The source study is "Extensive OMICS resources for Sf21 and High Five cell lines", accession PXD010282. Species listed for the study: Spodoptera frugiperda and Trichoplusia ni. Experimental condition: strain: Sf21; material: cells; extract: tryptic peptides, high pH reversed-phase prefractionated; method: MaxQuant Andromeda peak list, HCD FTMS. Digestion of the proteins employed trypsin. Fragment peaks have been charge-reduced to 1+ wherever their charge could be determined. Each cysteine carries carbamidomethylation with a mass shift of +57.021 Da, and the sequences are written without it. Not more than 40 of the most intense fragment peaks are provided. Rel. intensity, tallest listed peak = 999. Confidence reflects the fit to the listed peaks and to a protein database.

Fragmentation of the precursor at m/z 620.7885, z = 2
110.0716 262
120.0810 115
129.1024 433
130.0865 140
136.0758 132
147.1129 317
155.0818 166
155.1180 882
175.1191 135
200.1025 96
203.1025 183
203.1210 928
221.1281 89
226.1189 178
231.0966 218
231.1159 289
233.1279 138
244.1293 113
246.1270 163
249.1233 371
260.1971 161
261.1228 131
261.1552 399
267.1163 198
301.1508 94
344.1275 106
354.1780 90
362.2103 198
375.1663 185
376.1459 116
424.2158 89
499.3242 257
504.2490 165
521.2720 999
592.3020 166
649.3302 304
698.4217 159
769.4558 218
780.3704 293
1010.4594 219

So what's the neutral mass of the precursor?
The calculation (m/z − 1.00728) × 2 returns 1239.562 Da.

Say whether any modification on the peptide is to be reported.
No modifications to list.

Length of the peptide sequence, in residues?
11 amino acid residues.

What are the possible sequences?
VMTEMGAPYNK - 0.99

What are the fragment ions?
y1 (147.1129) | y2 (261.1552) | y3 (424.2158) | y4 (521.2720) | y6 (649.3302) | y7 (780.3704) | y9 (1010.4594) | b2 (231.1159) | y1-H2O (129.1024) | y1-NH3 (130.0865) | y2-NH3 (244.1293) | y4-NH3 (504.2490) | a2 (203.1210) | internal-TE-CO (203.1025) | internal-GAP (226.1189) | internal-TE (231.0966) | internal-PY-CO (233.1279) | internal-PY (261.1228) | internal-PYN (375.1663) | Imm-Y (136.0758)

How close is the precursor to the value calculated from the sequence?
Taking 620.7887 as the calculated m/z, the error equals -0.3 ppm.

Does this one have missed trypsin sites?
No site was missed.

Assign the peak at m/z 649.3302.
The peak at m/z 649.3302 belongs to y6, i.e. the last 6 residues (GAPYNK), charge 1+.